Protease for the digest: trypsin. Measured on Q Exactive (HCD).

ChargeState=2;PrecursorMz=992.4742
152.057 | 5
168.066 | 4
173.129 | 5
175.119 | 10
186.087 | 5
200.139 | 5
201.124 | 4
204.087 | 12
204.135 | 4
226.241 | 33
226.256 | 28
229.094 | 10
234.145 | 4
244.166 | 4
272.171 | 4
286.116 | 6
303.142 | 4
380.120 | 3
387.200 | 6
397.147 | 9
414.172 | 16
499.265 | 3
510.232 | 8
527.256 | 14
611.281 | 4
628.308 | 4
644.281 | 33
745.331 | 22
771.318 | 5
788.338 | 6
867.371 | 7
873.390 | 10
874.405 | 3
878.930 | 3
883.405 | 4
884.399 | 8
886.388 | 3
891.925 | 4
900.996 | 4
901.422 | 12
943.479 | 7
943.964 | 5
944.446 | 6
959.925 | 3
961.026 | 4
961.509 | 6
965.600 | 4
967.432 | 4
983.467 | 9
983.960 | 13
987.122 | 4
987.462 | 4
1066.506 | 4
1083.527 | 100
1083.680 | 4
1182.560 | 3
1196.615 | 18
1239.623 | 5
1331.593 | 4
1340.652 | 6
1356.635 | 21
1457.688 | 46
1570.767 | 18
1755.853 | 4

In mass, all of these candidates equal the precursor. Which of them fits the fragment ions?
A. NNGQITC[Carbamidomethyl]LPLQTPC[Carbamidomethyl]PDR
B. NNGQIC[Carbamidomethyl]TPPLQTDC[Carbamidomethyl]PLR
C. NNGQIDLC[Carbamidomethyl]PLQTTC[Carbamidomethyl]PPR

NNGQITC[Carbamidomethyl]LPLQTPC[Carbamidomethyl]PDR, choice A. Series b and y, matched ions: 20 for A, 10 for B and 9 for C.

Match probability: 0.99
What each peak is:
| m/z | ion |
|---|---|
| 175.12 | y1 |
| 387.20 | y3 |
| 644.28 | y5 |
| 745.33 | y6 |
| 873.39 | y7 |
| 1083.53 | y9 |
| 1196.62 | y10 |
| 1356.64 | y11 |
| 1457.69 | y12 |
| 1570.77 | y13 |
| 1755.85 | y15 |
| 229.09 | b2 |
| 286.12 | b3 |
| 414.17 | b4 |
| 527.26 | b5 |
| 628.31 | b6 |
| 788.34 | b7 |
| 901.42 | b8 |
| 1239.62 | b11 |
| 1340.65 | b12 |
| 1066.51 | y9-NH3 |
| 397.15 | b4-NH3 |
| 510.23 | b5-NH3 |
| 611.28 | b6-NH3 |
| 771.32 | b7-NH3 |
| 883.41 | b8-H2O |
| 884.40 | b8-NH3 |
| 499.27 | a5 |
| 983.47 | precursor-H2O(2+) |
| 983.96 | precursor-NH3(2+) |
| 186.09 | int GQ |